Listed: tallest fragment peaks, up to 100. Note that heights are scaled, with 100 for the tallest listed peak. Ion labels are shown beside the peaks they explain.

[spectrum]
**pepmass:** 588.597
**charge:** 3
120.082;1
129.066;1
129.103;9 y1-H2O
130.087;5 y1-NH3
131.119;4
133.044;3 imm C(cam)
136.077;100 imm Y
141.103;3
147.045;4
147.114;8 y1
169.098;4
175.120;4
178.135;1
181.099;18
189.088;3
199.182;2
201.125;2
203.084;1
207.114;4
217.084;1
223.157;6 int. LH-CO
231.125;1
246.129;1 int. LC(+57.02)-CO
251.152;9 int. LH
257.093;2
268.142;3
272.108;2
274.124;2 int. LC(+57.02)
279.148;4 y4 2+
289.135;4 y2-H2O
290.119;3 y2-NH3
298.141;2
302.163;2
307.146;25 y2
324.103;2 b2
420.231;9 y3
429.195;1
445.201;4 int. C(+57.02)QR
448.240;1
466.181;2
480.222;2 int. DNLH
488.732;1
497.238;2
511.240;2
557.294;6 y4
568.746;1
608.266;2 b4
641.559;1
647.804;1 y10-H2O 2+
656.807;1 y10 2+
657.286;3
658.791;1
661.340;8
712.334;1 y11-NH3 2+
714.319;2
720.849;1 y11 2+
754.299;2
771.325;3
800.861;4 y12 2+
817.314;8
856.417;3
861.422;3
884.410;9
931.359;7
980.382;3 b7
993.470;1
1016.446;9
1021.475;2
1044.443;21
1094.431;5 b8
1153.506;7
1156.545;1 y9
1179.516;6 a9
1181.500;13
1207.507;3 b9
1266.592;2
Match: YC(+57.02)QRPC(+57.02)DNLHLC(+57.02)K (99%)
Modifications: carbamidomethylation on C2, carbamidomethylation on C6 and carbamidomethylation on C12
Chemical formula: C72H114N24O22S3
Explained intensity: 57%
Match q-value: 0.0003
Order not shown by the fragments: P5-D7

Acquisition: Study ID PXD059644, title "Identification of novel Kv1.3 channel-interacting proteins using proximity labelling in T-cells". Biological source: Homo sapiens. Conditions of this sample: strain: Jurkat clone E6-1; material: cells; medium: RPMI-1640 with 10% FBS. The protease here was trypsin. Instrument of acquisition: Q Exactive. Multiply charged fragments may be listed at their singly charged m/z, since the data were charge-deconvoluted.